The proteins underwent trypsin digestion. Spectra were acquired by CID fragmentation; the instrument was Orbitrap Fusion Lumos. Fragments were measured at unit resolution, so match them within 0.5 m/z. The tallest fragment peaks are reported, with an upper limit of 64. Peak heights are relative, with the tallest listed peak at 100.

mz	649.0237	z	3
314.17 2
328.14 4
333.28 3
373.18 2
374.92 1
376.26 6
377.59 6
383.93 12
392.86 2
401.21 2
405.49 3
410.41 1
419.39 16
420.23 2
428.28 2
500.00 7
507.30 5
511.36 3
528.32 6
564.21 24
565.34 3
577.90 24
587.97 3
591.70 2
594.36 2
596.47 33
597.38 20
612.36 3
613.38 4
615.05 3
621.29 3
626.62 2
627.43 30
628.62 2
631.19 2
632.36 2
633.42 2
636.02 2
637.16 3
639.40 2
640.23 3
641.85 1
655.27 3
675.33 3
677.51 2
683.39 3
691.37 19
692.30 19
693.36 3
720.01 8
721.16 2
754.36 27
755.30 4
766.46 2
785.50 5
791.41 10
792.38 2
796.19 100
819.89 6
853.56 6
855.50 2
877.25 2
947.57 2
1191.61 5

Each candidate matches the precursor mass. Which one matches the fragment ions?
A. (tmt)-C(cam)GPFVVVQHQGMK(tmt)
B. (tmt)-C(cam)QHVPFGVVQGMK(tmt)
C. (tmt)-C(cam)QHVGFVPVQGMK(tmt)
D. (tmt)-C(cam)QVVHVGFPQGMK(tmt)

Candidate B, (tmt)-C(cam)QHVPFGVVQGMK(tmt).

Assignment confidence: confident
Explained peaks: b3(2+) 328.14, y1 376.26, y2 507.30, b7(2+) 528.32, y3 564.21, y3 M+1 565.34, b8(2+) 577.90, y9(2+) 596.47, b9(2+) 627.43, b3 655.27, y4-NH3 675.33, b10(2+) 691.37, y4 692.30, y4 M+1 693.36, b11(2+) 720.01, b4 754.36, b4 M+1 755.30, b12(2+) 785.50, y5 791.41, y5 M+1 792.38, y7 947.57, y9 1191.61